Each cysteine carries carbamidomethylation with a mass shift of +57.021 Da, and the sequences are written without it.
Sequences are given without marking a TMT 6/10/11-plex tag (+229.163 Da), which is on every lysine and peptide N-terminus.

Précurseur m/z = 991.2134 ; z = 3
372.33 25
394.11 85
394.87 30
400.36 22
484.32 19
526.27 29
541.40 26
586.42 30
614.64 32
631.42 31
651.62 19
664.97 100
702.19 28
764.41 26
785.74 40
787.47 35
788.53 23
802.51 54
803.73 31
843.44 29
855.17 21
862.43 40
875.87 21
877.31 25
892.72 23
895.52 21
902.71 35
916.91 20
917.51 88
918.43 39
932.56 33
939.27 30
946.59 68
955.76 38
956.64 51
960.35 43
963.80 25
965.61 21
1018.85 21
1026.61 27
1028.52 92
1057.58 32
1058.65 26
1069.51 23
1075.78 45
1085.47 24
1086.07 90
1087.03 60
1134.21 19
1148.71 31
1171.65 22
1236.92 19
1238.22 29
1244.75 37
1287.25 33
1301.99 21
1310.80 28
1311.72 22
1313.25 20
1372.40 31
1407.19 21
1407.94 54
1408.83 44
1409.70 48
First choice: GITSVDDASLLTLEGALLADSAAGLGRR
How sure: 0.90
Next best: none close
Modifications: only the fixed ones
Formula: C124[13C]4H220N35[15N]O44
Precursor error: -0.2 ppm
Measured neutral mass: 2970.618 Da
Order not shown by the fragments: G1-I2, T3-D6, A8-S9, L13-A19, S21-R28
Ions assigned:
787.47 → y8
902.71 → y9
785.74 → y16^2+
892.72 → y18^2+
1028.52 → y21^2+
1086.07 → y22^2+
400.36 → b2
802.51 → b6
917.51 → b7
1075.78 → b9
1301.99 → b11
651.62 → b11^2+
702.19 → b12^2+
541.40 → y5-NH3
1310.80 → y14-NH3
1134.21 → y23-H2O^2+
1026.61 → b19-H2O^2+
372.33 → a2
918.43 → b7 13C
1311.72 → y14-NH3 13C

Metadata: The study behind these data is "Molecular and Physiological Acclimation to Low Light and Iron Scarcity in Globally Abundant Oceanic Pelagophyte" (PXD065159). Material from Pelagomonas calceolata was analysed. Experimental condition: strain: CCMP1756; material: cells; medium: Aquil synthetic seawater; mixed conditions: iron replete, deplete and resupply at high and low light, day and night, plus pooled reference; fraction: 10. The proteins underwent trypsin digestion. MS/MS on LTQ Orbitrap Velos, fragmentation by CID. Expect fragment mass errors of up to 0.5 m/z.